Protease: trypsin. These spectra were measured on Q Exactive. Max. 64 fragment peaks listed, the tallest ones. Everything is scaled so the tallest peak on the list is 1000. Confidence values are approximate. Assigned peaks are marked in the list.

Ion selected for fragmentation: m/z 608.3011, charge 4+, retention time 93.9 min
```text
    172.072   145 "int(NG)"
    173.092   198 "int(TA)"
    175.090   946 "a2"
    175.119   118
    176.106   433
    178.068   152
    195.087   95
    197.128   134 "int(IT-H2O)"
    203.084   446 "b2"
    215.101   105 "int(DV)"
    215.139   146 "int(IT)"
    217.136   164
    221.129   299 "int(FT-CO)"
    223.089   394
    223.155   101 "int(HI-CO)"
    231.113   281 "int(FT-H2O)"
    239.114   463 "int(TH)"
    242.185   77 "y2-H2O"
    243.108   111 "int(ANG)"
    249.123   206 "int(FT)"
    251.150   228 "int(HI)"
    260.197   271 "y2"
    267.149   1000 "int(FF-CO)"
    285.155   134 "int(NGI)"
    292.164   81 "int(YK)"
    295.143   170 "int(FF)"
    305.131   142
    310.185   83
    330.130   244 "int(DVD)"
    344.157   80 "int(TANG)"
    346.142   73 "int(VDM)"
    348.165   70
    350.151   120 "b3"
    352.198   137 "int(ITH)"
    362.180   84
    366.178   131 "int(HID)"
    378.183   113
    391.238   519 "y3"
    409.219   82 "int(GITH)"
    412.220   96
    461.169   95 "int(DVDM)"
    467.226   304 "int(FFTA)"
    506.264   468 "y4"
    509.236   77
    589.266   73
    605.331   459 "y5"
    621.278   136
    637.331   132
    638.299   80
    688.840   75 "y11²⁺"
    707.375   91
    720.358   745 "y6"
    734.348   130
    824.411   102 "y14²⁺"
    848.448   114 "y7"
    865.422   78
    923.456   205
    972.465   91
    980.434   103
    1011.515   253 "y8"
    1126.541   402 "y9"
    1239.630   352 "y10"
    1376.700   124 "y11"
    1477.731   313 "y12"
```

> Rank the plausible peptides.
VCFFTANGITHIDYKDVDMLK (0.99)

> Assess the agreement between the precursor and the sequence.
m/z (calc) = 608.3013; error = -0.3 ppm.